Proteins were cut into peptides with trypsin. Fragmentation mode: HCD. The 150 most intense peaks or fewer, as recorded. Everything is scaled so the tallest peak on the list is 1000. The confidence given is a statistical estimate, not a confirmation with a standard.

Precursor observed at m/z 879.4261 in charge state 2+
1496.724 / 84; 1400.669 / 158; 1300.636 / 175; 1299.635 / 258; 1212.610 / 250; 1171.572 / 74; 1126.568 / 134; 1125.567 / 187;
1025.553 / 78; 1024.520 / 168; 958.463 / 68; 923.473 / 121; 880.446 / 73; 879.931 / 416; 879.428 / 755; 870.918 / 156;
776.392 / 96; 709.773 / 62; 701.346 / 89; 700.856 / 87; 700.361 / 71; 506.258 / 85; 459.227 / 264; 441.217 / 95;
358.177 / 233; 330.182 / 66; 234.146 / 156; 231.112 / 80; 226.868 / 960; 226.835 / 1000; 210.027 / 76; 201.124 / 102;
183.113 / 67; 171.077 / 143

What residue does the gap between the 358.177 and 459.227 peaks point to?
Gap: 101.050 | Match: threonine (T) | Residue mass: 101.048

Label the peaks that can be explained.
y2+ +SK at 234.15, y6+ at 506.26, y9+ +FNR at 923.47, y10+ +T at 1024.52, y11+ +T at 1125.57, y12+ +S at 1212.61, y13+ +S at 1299.64, y14+ +T at 1400.67, b3+ +[Gln->pyro-Glu]-QFV at 358.18, b4+ +T at 459.23, b4-H2O+ at 441.22, a2+ at 231.11, a3+ at 330.18, prec-NH3++ at 870.92, prec++ at 879.43, internal VT-H2O at 183.11, internal VT at 201.12, prec++ isotope at 879.93, y11+ isotope at 1126.57, y13+ isotope at 1300.64

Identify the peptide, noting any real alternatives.
[Gln->pyro-Glu]-QFVTSSTTFNRGGSASK (0.99)

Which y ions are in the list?
y2, y6, y9, y10, y11, y12, y13 and y14.

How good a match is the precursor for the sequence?
Error in ppm: -0.2 (calculated m/z 879.4263).

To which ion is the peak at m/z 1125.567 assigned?
The ion y11+ gives the peak at m/z 1125.567; it corresponds to the last 11 residues (TTFNRGGSASK), charge 1+.

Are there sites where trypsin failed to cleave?
The sequence shows 1: after R11.